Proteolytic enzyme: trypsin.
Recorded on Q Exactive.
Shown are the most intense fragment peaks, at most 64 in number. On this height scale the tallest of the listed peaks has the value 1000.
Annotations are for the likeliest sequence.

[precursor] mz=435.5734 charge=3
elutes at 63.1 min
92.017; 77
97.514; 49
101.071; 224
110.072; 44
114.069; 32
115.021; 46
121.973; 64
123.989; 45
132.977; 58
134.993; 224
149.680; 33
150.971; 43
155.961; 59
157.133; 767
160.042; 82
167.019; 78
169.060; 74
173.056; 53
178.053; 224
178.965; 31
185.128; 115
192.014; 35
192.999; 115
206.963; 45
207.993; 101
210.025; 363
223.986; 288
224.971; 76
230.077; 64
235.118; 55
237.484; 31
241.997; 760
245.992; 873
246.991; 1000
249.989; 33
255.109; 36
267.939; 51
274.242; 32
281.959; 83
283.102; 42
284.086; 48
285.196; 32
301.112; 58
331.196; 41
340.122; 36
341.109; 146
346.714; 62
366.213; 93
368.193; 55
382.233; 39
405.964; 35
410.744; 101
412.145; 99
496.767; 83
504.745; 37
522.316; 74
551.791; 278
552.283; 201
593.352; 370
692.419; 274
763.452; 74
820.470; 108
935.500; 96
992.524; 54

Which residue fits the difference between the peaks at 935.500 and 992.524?
The residue mass of glycine (G) is 57.021, which matches the gap of 57.024.

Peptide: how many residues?
Its length is 13 residues.

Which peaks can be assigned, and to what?
- 101.071: immonium Q
- 110.072: immonium H
- 157.133: a2
- 185.128: b2
- 230.077: int GDG
- 285.196: a3
- 301.112: int QGD
- 346.714: y6++
- 366.213: y3
- 382.233: y7++
- 410.744: y8++
- 496.767: y10++
- 522.316: y4
- 551.791: y11-H2O++
- 552.283: y11-NH3++
- 593.352: y5
- 692.419: y6
- 763.452: y7
- 820.470: y8
- 935.500: y9
- 992.524: y10

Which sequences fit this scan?
AIQGDGAVARPHL (99%)

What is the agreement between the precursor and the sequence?
Calculated m/z 435.5738 implies an error of -1.0 ppm.